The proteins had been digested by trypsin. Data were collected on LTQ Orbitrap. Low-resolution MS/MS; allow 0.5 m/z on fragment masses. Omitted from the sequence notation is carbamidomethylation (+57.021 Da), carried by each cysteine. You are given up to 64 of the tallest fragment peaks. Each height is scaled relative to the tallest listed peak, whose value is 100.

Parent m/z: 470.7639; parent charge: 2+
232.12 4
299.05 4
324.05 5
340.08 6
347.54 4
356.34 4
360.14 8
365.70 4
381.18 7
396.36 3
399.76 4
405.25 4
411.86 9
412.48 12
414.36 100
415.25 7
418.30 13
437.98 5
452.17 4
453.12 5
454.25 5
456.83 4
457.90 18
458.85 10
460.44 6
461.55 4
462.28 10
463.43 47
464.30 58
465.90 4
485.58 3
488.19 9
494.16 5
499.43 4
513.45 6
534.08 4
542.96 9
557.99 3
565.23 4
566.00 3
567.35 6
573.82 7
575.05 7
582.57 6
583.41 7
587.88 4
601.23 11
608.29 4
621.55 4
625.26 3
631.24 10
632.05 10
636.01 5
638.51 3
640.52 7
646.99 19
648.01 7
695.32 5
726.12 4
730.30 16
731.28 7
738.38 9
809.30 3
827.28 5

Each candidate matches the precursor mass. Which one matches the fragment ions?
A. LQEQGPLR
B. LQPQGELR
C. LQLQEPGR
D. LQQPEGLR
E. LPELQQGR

E fits best. b and y ions matched to peaks: 3 for A, 2 for B, 4 for C, 2 for D and 10 for E.

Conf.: confident, 99%
Annotation: 414.36 (y7++) | 730.30 (y6) | 601.23 (y5) | 488.19 (y4) | 738.38 (a7) | 360.14 (y3) | 731.28 (y6 iso1) | 340.08 (b3) | 453.12 (b4) | 827.28 (y7) | 232.12 (y2)